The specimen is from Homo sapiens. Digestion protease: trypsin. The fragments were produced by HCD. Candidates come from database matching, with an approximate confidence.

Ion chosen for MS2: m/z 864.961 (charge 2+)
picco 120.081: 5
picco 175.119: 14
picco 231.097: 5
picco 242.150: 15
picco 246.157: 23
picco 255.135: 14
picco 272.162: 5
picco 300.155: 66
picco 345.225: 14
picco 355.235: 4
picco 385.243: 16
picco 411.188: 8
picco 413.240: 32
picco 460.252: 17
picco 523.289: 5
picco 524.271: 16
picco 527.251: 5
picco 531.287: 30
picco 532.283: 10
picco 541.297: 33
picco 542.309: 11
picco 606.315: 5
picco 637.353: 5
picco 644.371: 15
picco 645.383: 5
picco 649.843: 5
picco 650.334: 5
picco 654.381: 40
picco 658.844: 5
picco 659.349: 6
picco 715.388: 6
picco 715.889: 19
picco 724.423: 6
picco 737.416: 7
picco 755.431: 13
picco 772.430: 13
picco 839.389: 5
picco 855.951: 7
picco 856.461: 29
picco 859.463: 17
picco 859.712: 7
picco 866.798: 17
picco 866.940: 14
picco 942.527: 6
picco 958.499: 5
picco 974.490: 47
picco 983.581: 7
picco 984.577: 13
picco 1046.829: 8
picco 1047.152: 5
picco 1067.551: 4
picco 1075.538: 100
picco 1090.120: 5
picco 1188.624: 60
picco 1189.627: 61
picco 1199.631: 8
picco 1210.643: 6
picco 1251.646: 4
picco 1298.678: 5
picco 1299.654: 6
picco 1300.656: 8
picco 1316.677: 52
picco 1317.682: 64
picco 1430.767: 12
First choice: N[Deamidated]ALLQLTDSQIADVAR [near certain, 99%]
Monoisotopic mass: 1727.9054 Da
Explained intensity: 77%
Cleavages seen: 13 of 15
Protein: U5 small nuclear ribonucleoprotein 200 kDa helicase (SNRNP200, O75643)
Protein positions: 1994-2009
Protein's organism: Homo sapiens
Neutral mass: 1727.907 Da
What each peak is:
1075.54 y_10+
300.16 b_3+
1317.68 y_12+ iso1
1189.63 y_11+ iso1
1188.62 y_11+
1316.68 y_12+
974.49 y_9+
654.38 b_6+
541.30 b_5+
413.24 b_4+
531.29 y_5+
246.16 y_2+
859.46 y_8+
460.25 y_4+
524.27 b_5-NH3+
385.24 a_4+
242.15 LQ internal
644.37 y_6+
175.12 y_1+
345.23 y_3+
772.43 y_7+
755.43 b_7+
1300.66 y_12-NH3+ iso1
855.95 precursor-H2O++
737.42 b_7-H2O+
1299.65 y_12-NH3+
659.35 y_12++ iso1
715.39 y_13++
1298.68 y_12-H2O+
272.16 a_3+
650.33 y_12-NH3++
649.84 y_12-H2O++
658.84 y_12++
637.35 b_6-NH3+
523.29 b_5-H2O+
355.24 LLQ internal